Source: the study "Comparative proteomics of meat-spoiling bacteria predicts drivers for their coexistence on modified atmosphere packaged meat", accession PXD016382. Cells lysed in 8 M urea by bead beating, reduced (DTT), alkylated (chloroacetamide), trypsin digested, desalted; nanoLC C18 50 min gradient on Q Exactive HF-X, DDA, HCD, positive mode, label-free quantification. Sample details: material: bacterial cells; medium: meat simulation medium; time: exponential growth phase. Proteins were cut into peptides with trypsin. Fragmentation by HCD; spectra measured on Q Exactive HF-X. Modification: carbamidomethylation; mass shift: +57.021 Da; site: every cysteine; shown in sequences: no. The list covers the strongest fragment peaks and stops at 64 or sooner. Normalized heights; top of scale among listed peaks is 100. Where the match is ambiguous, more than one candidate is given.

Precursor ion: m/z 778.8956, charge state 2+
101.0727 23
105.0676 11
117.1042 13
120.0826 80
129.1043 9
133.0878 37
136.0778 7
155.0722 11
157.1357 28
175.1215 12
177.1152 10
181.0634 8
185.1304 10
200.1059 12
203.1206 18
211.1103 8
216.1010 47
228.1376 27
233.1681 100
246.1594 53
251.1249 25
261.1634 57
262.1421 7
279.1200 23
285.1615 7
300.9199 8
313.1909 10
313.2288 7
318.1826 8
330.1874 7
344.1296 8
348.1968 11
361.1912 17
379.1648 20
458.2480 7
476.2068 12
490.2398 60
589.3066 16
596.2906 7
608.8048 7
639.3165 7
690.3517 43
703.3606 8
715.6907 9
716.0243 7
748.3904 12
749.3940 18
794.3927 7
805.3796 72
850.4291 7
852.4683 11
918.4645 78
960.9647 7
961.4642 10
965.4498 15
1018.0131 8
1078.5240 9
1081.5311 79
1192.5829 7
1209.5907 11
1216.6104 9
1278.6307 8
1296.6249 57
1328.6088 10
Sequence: FLSQYLDTLDDAR - 99%
Modified residues: none; Intensity explained: 60%; Source protein: 2-succinyl-5-enolpyruvyl-6-hydroxy-3-cyclohexene-1-carboxylate synthase (menD, A0A1D2LSD9); Protein positions: 302-314; Order not fixed by the main ion series: F1-L2, L9-D10
Annotation:
101.0727 23 imm Q
105.0676 11 ?
117.1042 13 ?
120.0826 80 imm F
129.1043 9 ?
133.0878 37 ?
136.0778 7 imm Y
155.0722 11 ?
157.1357 28 ?
175.1215 12 y(1)
177.1152 10 ?
181.0634 8 ?
185.1304 10 ?
200.1059 12 ?
203.1206 18 ?
211.1103 8 ?
216.1010 47 int SQ
228.1376 27 ?
233.1681 100 a(2)
246.1594 53 y(2)
251.1249 25 ?
261.1634 57 b(2)
262.1421 7 ?
279.1200 23 ?
285.1615 7 ?
300.9199 8 ?
313.1909 10 ?
313.2288 7 ?
318.1826 8 ?
330.1874 7 b(3)-H2O
344.1296 8 ?
348.1968 11 b(3)
361.1912 17 y(3)
379.1648 20 int SQY
458.2480 7 b(4)-H2O
476.2068 12 ?
490.2398 60 ?
589.3066 16 y(5)
596.2906 7 y(10)-H2O++
608.8048 7 ?
639.3165 7 b(5)
690.3517 43 y(6)
703.3606 8 ?
715.6907 9 ?
716.0243 7 ?
748.3904 12 ?
749.3940 18 ?
794.3927 7 ?
805.3796 72 y(7)
850.4291 7 ?
852.4683 11 ?
918.4645 78 y(8)
960.9647 7 ?
961.4642 10 ?
965.4498 15 ?
1018.0131 8 ?
1078.5240 9 ?
1081.5311 79 y(9)
1192.5829 7 ?
1209.5907 11 y(10)
1216.6104 9 ?
1278.6307 8 ?
1296.6249 57 y(11)
1328.6088 10 ?